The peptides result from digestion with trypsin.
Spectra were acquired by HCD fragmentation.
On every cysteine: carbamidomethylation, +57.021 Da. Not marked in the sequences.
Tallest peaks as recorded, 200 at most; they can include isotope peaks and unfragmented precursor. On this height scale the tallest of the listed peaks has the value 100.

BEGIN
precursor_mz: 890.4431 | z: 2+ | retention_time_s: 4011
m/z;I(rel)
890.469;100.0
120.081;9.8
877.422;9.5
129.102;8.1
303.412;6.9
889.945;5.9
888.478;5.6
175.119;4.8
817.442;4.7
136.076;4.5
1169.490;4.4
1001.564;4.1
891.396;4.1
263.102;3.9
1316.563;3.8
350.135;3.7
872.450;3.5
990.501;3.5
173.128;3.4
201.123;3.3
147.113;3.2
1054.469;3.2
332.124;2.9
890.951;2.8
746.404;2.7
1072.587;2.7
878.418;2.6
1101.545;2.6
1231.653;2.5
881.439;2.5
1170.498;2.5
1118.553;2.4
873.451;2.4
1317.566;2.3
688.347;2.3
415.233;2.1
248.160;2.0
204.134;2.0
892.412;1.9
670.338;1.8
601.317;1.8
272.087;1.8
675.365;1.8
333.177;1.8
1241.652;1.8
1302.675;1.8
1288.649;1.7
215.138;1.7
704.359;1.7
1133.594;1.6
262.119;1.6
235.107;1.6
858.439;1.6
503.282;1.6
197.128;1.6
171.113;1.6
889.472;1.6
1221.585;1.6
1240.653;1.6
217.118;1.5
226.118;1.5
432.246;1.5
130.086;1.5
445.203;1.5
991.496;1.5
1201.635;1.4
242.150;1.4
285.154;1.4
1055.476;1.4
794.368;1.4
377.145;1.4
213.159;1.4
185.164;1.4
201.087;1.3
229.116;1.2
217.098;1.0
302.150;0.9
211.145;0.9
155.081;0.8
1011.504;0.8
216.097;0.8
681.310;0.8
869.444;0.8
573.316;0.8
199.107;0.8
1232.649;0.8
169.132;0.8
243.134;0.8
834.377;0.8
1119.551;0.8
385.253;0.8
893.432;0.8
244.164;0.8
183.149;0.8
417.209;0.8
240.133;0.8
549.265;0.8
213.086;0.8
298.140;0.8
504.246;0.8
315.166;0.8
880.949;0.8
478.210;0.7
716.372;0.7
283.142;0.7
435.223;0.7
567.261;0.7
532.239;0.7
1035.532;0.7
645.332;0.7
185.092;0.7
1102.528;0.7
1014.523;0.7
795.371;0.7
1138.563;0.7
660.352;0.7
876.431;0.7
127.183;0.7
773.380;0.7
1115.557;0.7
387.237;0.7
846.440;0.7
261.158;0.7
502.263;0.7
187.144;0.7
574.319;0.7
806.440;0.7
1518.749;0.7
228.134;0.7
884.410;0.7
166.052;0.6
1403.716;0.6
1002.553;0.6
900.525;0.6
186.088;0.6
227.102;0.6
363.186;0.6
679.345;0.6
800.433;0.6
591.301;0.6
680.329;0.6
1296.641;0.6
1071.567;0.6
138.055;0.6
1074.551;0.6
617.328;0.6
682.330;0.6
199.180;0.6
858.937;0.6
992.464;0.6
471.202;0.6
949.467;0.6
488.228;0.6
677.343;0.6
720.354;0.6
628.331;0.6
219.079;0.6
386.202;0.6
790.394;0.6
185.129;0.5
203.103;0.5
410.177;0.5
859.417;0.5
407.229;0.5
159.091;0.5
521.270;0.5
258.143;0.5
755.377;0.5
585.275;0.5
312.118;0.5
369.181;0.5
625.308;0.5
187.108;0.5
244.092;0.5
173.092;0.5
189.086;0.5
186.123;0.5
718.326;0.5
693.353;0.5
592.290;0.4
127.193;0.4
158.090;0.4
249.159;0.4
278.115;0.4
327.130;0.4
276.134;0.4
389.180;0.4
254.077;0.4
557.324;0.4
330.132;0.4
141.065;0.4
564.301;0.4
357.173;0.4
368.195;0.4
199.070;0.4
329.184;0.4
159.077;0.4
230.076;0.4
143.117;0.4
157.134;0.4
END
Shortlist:
* FNDTTEALAAATAAVEGK, probability 0.99
PTMs: none
Chemical formula: C76H122N20O29
Calculated monoisotopic mass: 1778.8687 Da
Explained intensity: 18%
Backbone bonds with an ion: 15 of 17
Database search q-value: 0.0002
Residues whose order the peaks leave open: F1-N2, T12-A13
Ion assignments: F immonium 120.081 | y1-H2O 129.102 | y1-NH3 130.086 | y1 147.113 | y2-H2O 186.123 | y2-NH3 187.108 | y2 204.134 | internal AAV 242.150 | b2 262.119 | y3-H2O 315.166 | y3 333.177 | internal AVEG 357.173 | b3 377.145 | y4 432.246 | y5 503.282 | y13^2+ 601.317 | y7 675.365 | y8 746.404 | y9 817.442 | prec-H2O^2+ 881.439 | y10 888.478 | b8 892.412 | y11 1001.564 | y12 1072.587 | y13 1201.635 | y14 1302.675 | y15 1403.716 | y16 1518.749
Probable second peptide in the scan: LGTNYLQLPVNCPYK (2+), giving b2 171.113 | b4 386.202 | y3 407.229 | b5 549.265 | y4 567.261 | y7 877.422 | y8 990.501 | y10 1231.653